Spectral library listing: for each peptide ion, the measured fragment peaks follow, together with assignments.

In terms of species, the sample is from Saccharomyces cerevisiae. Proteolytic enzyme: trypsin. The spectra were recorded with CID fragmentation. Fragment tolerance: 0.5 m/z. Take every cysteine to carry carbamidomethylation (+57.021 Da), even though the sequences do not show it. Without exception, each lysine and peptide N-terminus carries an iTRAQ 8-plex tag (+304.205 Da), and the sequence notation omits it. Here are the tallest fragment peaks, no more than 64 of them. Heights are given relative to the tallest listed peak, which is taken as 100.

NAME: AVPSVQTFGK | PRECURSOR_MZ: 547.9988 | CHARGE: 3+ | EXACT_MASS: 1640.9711
       m/z  Rel. Int. assignment
================================
    969.43          1
    938.53          2
    934.44          3
    887.51          2 b6 isotope
    886.45          5         b6
    838.43          2
    837.37          2
    758.53          6         b5
    757.39          2 y4 isotope
    756.35          6         y4
    741.16          2
    739.33          2
    689.22          2
    677.22          2
    655.35         16         y3
    625.39          3
    596.32         25       b9++
    589.30          3
    586.68          2
    573.43          1
    567.80         52       b8++
    567.00          4
    564.22          2
    558.80        100   b8-H2O++
    553.61          2
    544.27          2
    541.92         66   p-H2O+++
    538.26          2
    537.14          2
    536.01         34       y7++
    532.73          3
    531.23          3
    530.24          2
    516.54          2
    515.50         20
    509.34         16 y2 isotope
    508.27         75         y2
    507.18          4
    503.39          1
    494.32         45       b7++
    493.53          2
    485.28         20   b7-H2O++
    481.07          2
    475.24          5         b2
    472.09          3
    459.29          5
    452.19          3 y1 isotope
    451.24         23         y1
    450.07          2
    448.63          3
    443.61          9       b6++
    442.67          6       y5++
    433.63          3
    419.30          4
    418.32          4
    403.19          3
    394.95          2
    388.21          2
    379.68          2
    378.64         11       y4++
    370.80          6
    333.82          1
    328.24          2
    290.19          2
$$$$
Conf.: very strong

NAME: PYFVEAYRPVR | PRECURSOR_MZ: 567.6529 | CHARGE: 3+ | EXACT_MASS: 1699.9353
       m/z  Rel. Int. assignment
================================
   1011.45          2         b6
    972.48          2
    941.36          3 b5 isotope
    940.45         15         b5
    873.37         10     y7-NH3
    830.44          2
    811.41          6         b4
    788.39          2
    787.35          9
    786.41          7
    785.58         10
    784.68          4
    775.27          3
    774.03         39
    773.11        100
    772.22         50
    770.93         90
    765.66          5
    764.42         27
    763.70         33      b10++
    762.43          4 y6 isotope
    761.54          7         y6
    749.94         16
    744.38         13     y6-NH3
    736.86          2
    736.12          5
    735.18          4
    727.55          2
    723.29          2
    713.99          2
    713.19          3 b3 isotope
    712.28         24         b3
    711.09          2
    701.24          2
    698.67          6
    684.27          2         a3
    673.25         10     y5-NH3
    665.84         14       b8++
    625.46          7
    616.41          7
    615.35          3
    610.22          2
    609.20          2
    589.70          6
    582.92          2
    561.78          2
    553.37          4
    546.47          3
    545.70          6
    537.28         10         a2
    510.14          4
    508.89          5
    495.71          2
    452.25          3
    451.18          9
    445.57          3
    406.15          3
    381.20         38       y6++
    372.56          4
    371.14         10         y3
    366.89          2
    356.73          2
    305.16          2
    175.01          6         y1
$$$$
Conf.: very strong